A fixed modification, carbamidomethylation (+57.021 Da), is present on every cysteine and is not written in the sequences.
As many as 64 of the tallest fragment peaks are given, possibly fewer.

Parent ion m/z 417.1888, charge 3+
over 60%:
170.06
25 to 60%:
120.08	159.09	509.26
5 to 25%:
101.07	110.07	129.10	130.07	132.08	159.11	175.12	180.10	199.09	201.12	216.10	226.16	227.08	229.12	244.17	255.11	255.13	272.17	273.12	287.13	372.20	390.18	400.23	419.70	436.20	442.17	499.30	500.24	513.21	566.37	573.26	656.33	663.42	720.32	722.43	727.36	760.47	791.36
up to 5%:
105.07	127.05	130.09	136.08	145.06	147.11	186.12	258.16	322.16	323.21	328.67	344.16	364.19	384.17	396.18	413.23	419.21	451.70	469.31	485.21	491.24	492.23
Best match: WGSQAFHNM(ox)R
Match confidence: firm
Other possibilities: none
Modifications: oxidation on M9 | Chemical formula: C54H76N18O15S | Theoretical neutral mass: 1248.5458 Da | Matched intensity: 48% | Backbone bonds with an ion: 6 of 9 | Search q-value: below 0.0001 | From protein: Cytoplasmic aconitate hydratase (ACO1, P21399) | Residues: 159-168 | Taxon: Homo sapiens | Observed mass: 1248.545 Da | Residues whose order the peaks leave open: W1-Q4
What each peak is: 159.09 = W immonium | 120.08 = F immonium | 509.26 = y(4)-CH4SO | 110.07 = H immonium | 372.20 = y(3)-CH4SO | 727.36 = y(6)-CH4SO | 656.33 = y(5)-CH4SO | 101.07 = Q immonium | 175.12 = y(1) | 573.26 = y(4) | 255.13 = y(4)-CH4SO++ | 287.13 = y(4)++ | 273.12 = internal-GSQ | 436.20 = y(3) | 720.32 = y(5) | 791.36 = y(6) | 513.21 = b(5)-NH3 | 442.17 = b(4)-NH3 | 255.11 = internal-GSQ-H2O | 322.16 = y(2) | 344.16 = internal-GSQA | 258.16 = y(2)-CH4SO | 451.70 = y(7)-NH3++ | 364.19 = y(6)-CH4SO++ | 396.18 = y(6)++
Likely co-fragmented peptide: VEIM(ox)PPPPKPK/3 at m/z 416.90, with 147.11 = y(1) | 229.12 = b(2) | 244.17 = y(2) | 469.31 = y(4) | 566.37 = y(5) | 663.42 = y(6) | 760.47 = y(7)

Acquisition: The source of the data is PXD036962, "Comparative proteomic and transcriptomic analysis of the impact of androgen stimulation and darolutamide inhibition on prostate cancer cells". This one is from Homo sapiens. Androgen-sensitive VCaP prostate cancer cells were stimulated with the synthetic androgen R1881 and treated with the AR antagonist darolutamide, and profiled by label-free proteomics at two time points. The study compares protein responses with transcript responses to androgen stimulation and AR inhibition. The peptides come from proteins digested with trypsin. Spectra from Q Exactive Plus, fragmentation method HCD.